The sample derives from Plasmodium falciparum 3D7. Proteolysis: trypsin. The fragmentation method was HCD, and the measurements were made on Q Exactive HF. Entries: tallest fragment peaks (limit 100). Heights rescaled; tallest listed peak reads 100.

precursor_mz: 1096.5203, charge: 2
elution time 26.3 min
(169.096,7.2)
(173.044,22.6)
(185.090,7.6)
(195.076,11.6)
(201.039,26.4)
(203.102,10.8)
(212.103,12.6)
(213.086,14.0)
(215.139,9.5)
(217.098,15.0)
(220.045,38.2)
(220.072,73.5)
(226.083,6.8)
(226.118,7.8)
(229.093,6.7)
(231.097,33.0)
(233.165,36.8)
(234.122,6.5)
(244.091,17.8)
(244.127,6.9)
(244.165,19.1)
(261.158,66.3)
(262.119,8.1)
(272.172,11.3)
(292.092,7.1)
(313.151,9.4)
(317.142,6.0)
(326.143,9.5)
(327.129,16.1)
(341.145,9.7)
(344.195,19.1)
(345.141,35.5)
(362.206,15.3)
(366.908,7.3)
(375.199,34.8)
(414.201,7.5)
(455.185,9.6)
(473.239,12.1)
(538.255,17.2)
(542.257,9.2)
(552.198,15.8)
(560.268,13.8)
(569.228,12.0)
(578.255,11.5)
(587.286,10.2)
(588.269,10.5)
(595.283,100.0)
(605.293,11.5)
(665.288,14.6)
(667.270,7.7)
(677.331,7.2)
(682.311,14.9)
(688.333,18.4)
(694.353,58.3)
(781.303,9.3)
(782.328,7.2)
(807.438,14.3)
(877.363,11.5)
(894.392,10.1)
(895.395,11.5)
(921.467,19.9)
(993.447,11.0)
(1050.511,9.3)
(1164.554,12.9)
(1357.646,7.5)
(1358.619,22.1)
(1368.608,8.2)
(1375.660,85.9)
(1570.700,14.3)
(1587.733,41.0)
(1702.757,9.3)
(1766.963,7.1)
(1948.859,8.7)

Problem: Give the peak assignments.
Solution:
375.199 → y3 +NNK
538.255 → y4 +Y
595.283 → y5 +G
694.353 → y6 +V
807.438 → y7 +I
921.467 → y8 +N
1050.511 → y9 +E
1164.554 → y10 +N
1375.660 → y12 +PN
688.333 → y12²⁺
1587.733 → y14 +PD
261.158 → b2 +FL
362.206 → b3 +T
605.293 → b5 +EN
244.127 → y2-NH3
578.255 → y5-NH3
677.331 → y6-NH3
1357.646 → y12-H2O
1358.619 → y12-NH3
1570.700 → y14-NH3
344.195 → b3-H2O
473.239 → b4-H2O
587.286 → b5-H2O
588.269 → b5-NH3
233.165 → a2
185.090 → internal PD-CO
203.102 → internal TE-CO
212.103 → internal NP
213.086 → internal PD
215.139 → internal LT
226.083 → internal EN-H2O
229.093 → internal NN
231.097 → internal TE
244.091 → internal EN
326.143 → internal PNN
327.129 → internal NPD
341.145 → internal ENP
345.141 → internal TEN
455.185 → internal PNNE
569.228 → internal PNNEN
667.270 → internal PDPNNE
682.311 → internal PNNENI

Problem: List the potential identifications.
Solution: FLTENPDPNNENIVGYNNK
Posterior probability: 99%

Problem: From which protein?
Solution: Pre-mRNA-processing-splicing factor 8, putative (PF3D7_0405400, Q8I1X5), residues 1660 to 1678.

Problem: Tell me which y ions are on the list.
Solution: y3, y4, y5, y6, y7, y8, y9, y10, y12 and y14.

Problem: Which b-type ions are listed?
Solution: b2, b3 and b5.

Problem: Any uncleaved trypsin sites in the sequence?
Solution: Count: 0.